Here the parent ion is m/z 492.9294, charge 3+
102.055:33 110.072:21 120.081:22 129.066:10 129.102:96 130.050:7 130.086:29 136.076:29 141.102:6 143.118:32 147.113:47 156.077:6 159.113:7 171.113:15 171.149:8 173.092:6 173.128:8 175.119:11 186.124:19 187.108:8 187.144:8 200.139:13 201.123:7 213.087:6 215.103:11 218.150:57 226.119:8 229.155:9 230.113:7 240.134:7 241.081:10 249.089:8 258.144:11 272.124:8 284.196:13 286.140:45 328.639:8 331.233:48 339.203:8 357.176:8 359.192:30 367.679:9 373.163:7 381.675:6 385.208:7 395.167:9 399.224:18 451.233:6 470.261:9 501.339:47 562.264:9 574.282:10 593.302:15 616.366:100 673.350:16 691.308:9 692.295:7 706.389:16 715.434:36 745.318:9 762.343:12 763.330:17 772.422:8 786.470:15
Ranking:
- GKM(ox)TQEAVDGILAK	near certain, 99%
Modified residues: oxidation on M3; Calculated monoisotopic mass: 1475.7654 Da; Matched intensity: 60%; Bonds covered: 9 of 13; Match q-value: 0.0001; Neutral mass: 1475.766 Da; Residues whose order the peaks leave open: G1-K2, M3-Q5, G10-I11
Fragment assignments: 102.055 immonium E | 129.102 y1-H2O | 130.086 y1-NH3 | 147.113 y1 | 186.124 b2 | 200.139 y2-H2O | 201.123 y2-NH3 | 218.150 y2 | 272.124 int. VDG | 284.196 int. GIL | 286.140 int. AVD | 331.233 y3 | 373.163 b7-NH3^2 | 381.675 b7^2 | 385.208 int. VDGI | 399.224 int. DGIL | 501.339 y5 | 562.264 b5 | 616.366 y6 | 691.308 b6 | 715.434 y7 | 745.318 b7-NH3 | 762.343 b7 | 786.470 y8

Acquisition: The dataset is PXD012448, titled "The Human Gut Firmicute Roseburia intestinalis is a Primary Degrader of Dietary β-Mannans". Sampled organism(s): Roseburia intestinalis L1-82. The study asks how the gut Firmicute Roseburia intestinalis degrades dietary β-mannans. Cultures grown on YCFA with glucose or acetylated galactoglucomannan (AcGGM) as sole carbon source were compared by label-free proteomics of gel-fractionated proteins. Conditions of this sample: strain: L1-82; genome: PRJNA30005; medium: YCFA with 0.5% glucose; time: mid-exponential phase. Proteolysis: trypsin. Peptides were fragmented with HCD and the spectra were recorded on Q Exactive.